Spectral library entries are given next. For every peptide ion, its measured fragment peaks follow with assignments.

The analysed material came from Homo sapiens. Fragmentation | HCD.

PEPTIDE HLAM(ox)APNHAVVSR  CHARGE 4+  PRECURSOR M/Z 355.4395
110.072 999 H immonium
113.071 45
115.087 27
120.081 21
129.103 81
130.061 23
130.086 30
136.076 91
138.066 59
143.118 53 int(AV-CO)
147.113 73
157.097 50
158.093 64 y(1)-NH3
167.082 57
169.098 22 int(AP)
171.113 26 int(AV)
175.119 254 y(1)
178.134 47
181.109 77 int(HA-CO)
183.113 25
184.109 30 int(PN-CO)
185.092 23
185.165 360
189.119 156
192.077 63
195.077 121
201.124 50
206.613 67
209.104 450 int(HA)
209.788 126
212.103 108 int(PN)
213.160 164
223.156 182 a(2)
224.637 274
227.114 65
234.145 21
235.083 98
235.116 212 b(4)^2
244.129 24
245.126 124 y(2)-NH3
250.129 27
251.151 483 b(2)
252.109 97 int(NH)
254.156 21
262.152 190 y(2)
266.146 89
273.164 75
275.478 92
280.106 26
284.172 22
293.831 22 y(8)^3
304.177 576 b(3)-H2O
306.122 20
306.166 28
315.167 91
322.188 875 b(3)
323.147 21 int(NHA)
332.135 98
334.696 305 y(6)^2
339.689 74
344.182 43
349.162 72 int(PNH)
351.142 51
361.220 458 y(3)
365.686 58
374.199 22
374.692 72
383.205 29 y(7)-NH3^2
386.178 57
391.717 143 y(7)^2
396.709 97
398.716 74
405.225 59 b(4)-CH4SO
412.220 300
412.712 49
420.199 69 int(APNH)
430.714 98
431.731 195 y(8)-NH3^2
440.245 228 y(8)^2
444.711 77 b(8)^2
451.267 25
460.288 468 y(4)
469.223 301 b(4)
475.765 22 y(9)^2
476.263 91 b(5)-CH4SO
480.230 23 b(9)^2
481.242 89
499.252 540
509.237 21
519.266 23 int(PNHAV)
521.247 24 b(10)-NH3^2
531.326 565 y(5)
549.241 75
594.323 25
612.335 147
668.384 349 y(6)
687.357 83 b(7)-CH4SO
751.359 21 b(7)
782.428 118 y(7)
793.404 21
Reliability: 0.99

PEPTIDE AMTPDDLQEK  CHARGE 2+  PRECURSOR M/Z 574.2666
110.071 58
110.302 21
110.311 28
120.081 43
127.086 741
127.095 34
128.991 16
129.102 277 y(1)-H2O
129.109 18
130.086 61 y(1)-NH3
136.075 35
147.113 142 y(1)
153.102 123
157.133 51
158.092 23
169.021 23
171.112 49 int(TP-CO)
173.128 46
175.074 30
175.089 768 a(2)
175.118 296
181.097 106 int(TP-H2O)
185.091 24 int(PD-CO)
185.128 23
186.056 26
197.128 32
199.107 61 int(TP)
199.180 228
201.087 40
203.084 717 b(2)
213.085 60 int(PD)
213.992 39
215.138 48
221.104 26
227.175 31
230.080 22
233.094 160 int(MT)
249.098 39
256.127 36
258.106 43 int(QE)
258.144 152 y(2)-H2O
259.110 51
259.439 25
268.164 139
271.176 106
273.346 27
276.154 146 y(2)
296.124 64
300.119 29
304.132 275 b(3)
314.172 23
328.112 166 int(PDD)
342.129 40
342.211 53
371.262 31
386.203 56 y(3)-H2O
387.187 132 y(3)-NH3
404.214 111 y(3)
411.144 28
413.701 32 y(7)-H2O^2
422.704 877 y(7)^2
429.158 32 int(TPDD)
439.146 59
441.203 54
455.216 34
464.220 245 y(8)-H2O^2
473.229 239 y(8)^2
478.217 38
483.240 35
498.711 30
513.743 45
514.239 54
517.297 317 y(4)
524.238 33
529.345 45
529.743 53 y(9)-H2O^2
530.257 33
555.361 56
556.341 49
559.264 36
569.257 118 int(PDDLQ)
584.604 50
584.939 53
632.322 435 y(5)
698.296 42 int(PDDLQE)
730.337 41
747.349 519 y(6)
827.396 37
844.402 999 y(7)
901.426 38
922.437 153
945.447 152 y(8)
1071.728 35
Reliability: 0.99

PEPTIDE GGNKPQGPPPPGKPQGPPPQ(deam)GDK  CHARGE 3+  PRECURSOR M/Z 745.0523
115.087 67
126.055 98
127.087 132 int(GP-CO)
129.102 999 y(1)-H2O
130.086 56 y(1)-NH3
138.055 79
147.113 153 y(1)
155.082 154 int(GP)
195.113 64 int(PP)
198.125 92 int(PQ-CO)
201.124 69
204.087 70
211.128 76
219.135 119
226.119 795 int(PQ)
229.094 71 b(3)
243.145 125 int(NK)
244.130 213 y(2)-H2O
252.135 66 int(GPP)
262.140 73 y(2)
266.114 68
283.140 290 b(6)-NH3^2
283.177 220 int(PGK)
311.135 59
319.162 169 y(3)
333.177 76
335.172 73
339.179 115 b(4)-H2O
340.162 231 b(4)-NH3
349.187 57 int(GPPP)
357.189 102 b(4)
360.178 64 b(8)-NH3^2
368.691 99 b(8)^2
380.194 64 int(PQGP)
380.229 330 int(PPGK)
381.178 103 int(PPQ(deam)G)
400.191 81
408.704 202 b(9)-NH3^2
417.218 70 b(9)^2
434.226 123
454.239 55 b(5)
457.232 59 b(10)-NH3^2
462.221 59
477.246 59 int(PQGPP)
477.283 193 int(PPPGK)
510.760 91
511.252 456 y(10)^2
533.256 59
533.295 63
545.258 94 y(5)
574.338 131 int(PPPPGK)
575.300 63 y(11)^2
582.301 112 b(6)
626.325 69
631.355 65
639.322 266 b(7)
640.315 67
642.310 117 y(6)
652.335 78 y(13)^2
666.328 88
671.803 87
680.328 55
700.863 279 y(14)^2
721.854 58
735.378 52
735.869 84
736.375 159 b(8)
738.374 53
739.367 414 y(7)
748.895 90
749.389 275 y(15)^2
795.401 77
796.385 454 y(8)
797.916 354 y(16)^2
825.933 67
826.427 362 y(17)^2
833.425 108 b(9)
856.469 247
866.430 59
881.945 107 y(18)-NH3^2
907.418 72 y(9)-NH3
930.480 167 b(10)
938.491 174
938.983 966 y(19)^2
957.995 62 b(20)^2
1003.489 65 y(10)-H2O
1020.516 145
1021.497 893 y(10)
1044.023 80 b(22)^2
1070.448 265
1071.450 299
1072.452 326
1084.556 118 b(12)
1138.603 72
1188.604 87 y(12)-H2O
1206.614 108 y(12)
1212.652 316 b(13)
1303.667 362 y(13)
1400.719 266 y(14)
1497.775 130 y(15)
Reliability: 0.99

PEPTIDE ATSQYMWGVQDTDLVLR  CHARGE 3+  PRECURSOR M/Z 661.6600
145.097 78 a(2)
155.081 27 b(2)-H2O
159.091 216 W immonium
171.076 25
173.092 123 b(2)
175.118 200 y(1)
185.164 50
199.071 48 int(DT-H2O)
199.181 60
215.139 225
216.097 168 int(SQ)
217.082 45 int(DT)
226.082 47
227.065 27
228.134 62 int(VQ)
229.117 43 int(DL)
242.113 66 b(3)-H2O
243.133 396
244.091 56 int(QD)
244.109 59 int(WG)
262.140 28
271.176 45 y(2)-NH3
277.151 28
285.155 25 int(GVQ)
288.202 231 y(2)
290.131 43 int(MW-CO)
295.110 42 int(YM)
318.127 50 int(MW)
327.129 27
332.108 25 int(DTD)
341.144 25
342.203 129
343.170 25
361.150 48 int(SQY-H2O)
370.172 52 b(4)-H2O
375.147 54 int(MWG)
379.161 125 int(SQY)
387.270 249 y(3)
388.182 61 b(4)
437.698 25
443.138 80
445.189 44 int(DTDL)
471.255 326 y(8)-H2O^2
480.259 51 y(8)^2
493.276 83
500.354 515 y(4)
506.219 35
510.204 25 int(SQYM)
523.251 54
533.233 48 b(5)-H2O
534.225 49
538.213 54 int(YMWG)
551.237 86
556.227 58
586.259 54
589.270 59
608.304 84
609.282 100
615.381 398 y(5)
651.345 48 y(11)^2
664.261 84
665.274 56
682.282 71 b(6)
692.291 45
696.287 26
716.429 503 y(6)
755.377 116
759.323 24
762.438 46
777.334 164
779.325 52
813.436 85 y(7)-H2O
831.454 999 y(7)
840.892 25
852.376 46
868.366 45 b(7)
869.416 239
880.369 27
889.370 43
890.354 25
896.401 56
897.392 48
907.372 122 b(8)-H2O
924.476 56
925.362 160
941.503 161 y(8)-H2O
942.490 362 y(8)-NH3
959.513 918 y(8)
965.461 24
982.497 247
1024.463 52
1058.568 64
1081.563 220
1095.595 50
1097.594 26 y(10)-H2O
1098.583 61 y(10)-NH3
1106.540 26
1107.535 26
1115.601 262 y(10)
1301.685 76 y(11)
Reliability: 0.99

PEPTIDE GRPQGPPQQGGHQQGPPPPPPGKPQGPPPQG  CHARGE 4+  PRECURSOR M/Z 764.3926
101.071 16 Q immonium
126.055 20
127.087 27 int(GP-CO)
155.082 35 int(GP)
195.113 30 int(PP)
197.104 16 b(2)-NH3
210.429 29
210.441 20
214.130 19 b(2)
226.119 27 int(PQ)
288.648 28 b(6)-NH3^2
297.162 26 b(6)^2
301.151 28 y(3)
380.230 20 int(PPGK)
398.203 43 y(4)
409.718 50 b(8)^2
473.747 47 b(9)^2
475.906 29
485.240 23 b(14)^3
495.257 50 y(5)
498.572 51
504.247 395 b(15)^3
527.268 16
527.601 20
530.924 38
536.598 252 b(16)^3
552.277 19 y(6)
559.619 18
563.274 26
565.248 20
568.949 136 b(17)^3
578.810 80 y(12)^2
599.296 27 b(12)^2
601.300 48 b(18)^3
607.810 19
627.335 71 y(13)^2
662.359 27
663.323 32 b(13)^2
675.862 40 y(14)^2
693.306 19
718.851 16
724.389 17 y(15)^2
727.355 33 b(14)^2
741.868 19
746.363 17
746.862 34 b(15)-H2O^2
747.354 81 b(15)-NH3^2
755.867 999 b(15)^2
759.417 41
777.390 88 y(8)
795.882 27 b(16)-NH3^2
798.422 21
804.393 97 b(16)^2
844.410 18 b(17)-NH3^2
846.947 30
852.920 49 b(17)^2
856.467 30
887.459 17
895.476 21
901.448 38 b(18)^2
949.973 27 b(19)^2
953.521 17
962.505 39 y(10)
968.154 19
984.526 25
1042.531 21
1059.559 261 y(11)
1081.576 26
1139.582 16 b(23)^2
1156.612 314 y(12)
1253.665 172 y(13)
1350.711 38 y(14)
Reliability: 0.99

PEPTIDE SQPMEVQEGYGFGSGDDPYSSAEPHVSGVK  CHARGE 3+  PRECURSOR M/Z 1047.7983
120.081 43 F immonium
136.076 51 Y immonium
137.149 25
153.102 44
164.034 34
167.111 32
170.600 31
175.119 37
181.061 325
198.088 39 b(2)-H2O
198.242 28
199.072 70 b(2)-NH3
201.106 93 int(PM-CO)
216.098 626 b(2)
226.976 41
227.103 33 int(EP)
229.101 193 int(PM)
233.129 103 int(PY-CO)
235.119 55 int(PH)
245.427 32
254.114 37
258.108 36 int(QE)
261.123 76 int(PY)
330.147 54 int(PYS-H2O)
348.158 37 int(PYS)
358.143 586 int(PME)
362.210 59 y(7)^2
390.236 401 y(4)
417.726 52 y(8)-H2O^2
457.211 270 int(PMEV)
478.371 43
489.300 49 y(5)
529.738 48
549.783 62
555.225 47 b(5)-H2O
574.282 69
585.265 80
618.221 52
626.363 63 y(6)
640.318 59
679.342 407 y(13)^2
697.307 63
714.317 166 int(PMEVQE)
723.414 912 y(7)
737.352 56
852.459 187 y(8)
893.490 86
894.909 94 y(18)^2
901.441 93
904.475 58
914.440 89
923.459 999
924.483 73
934.400 92
968.425 82
969.444 65
970.419 79
976.437 98
991.413 77
996.951 78 y(20)^2
997.447 165 y(20)^2 iso1
1010.524 274 y(10)
1097.550 400 y(11)
1102.969 61
1106.997 86 y(22)^2
1107.496 188 y(22)^2 iso1
1163.018 63 y(23)-NH3^2
1172.020 95
1191.526 58
1236.048 158
1285.072 64 y(25)^2
1350.596 63
1357.676 567 y(13)
1454.606 82
1463.650 258 y(28)^2
1472.672 97
1569.638 249
1571.639 91
1644.767 66 y(16)
3206.526 70
Reliability: 0.99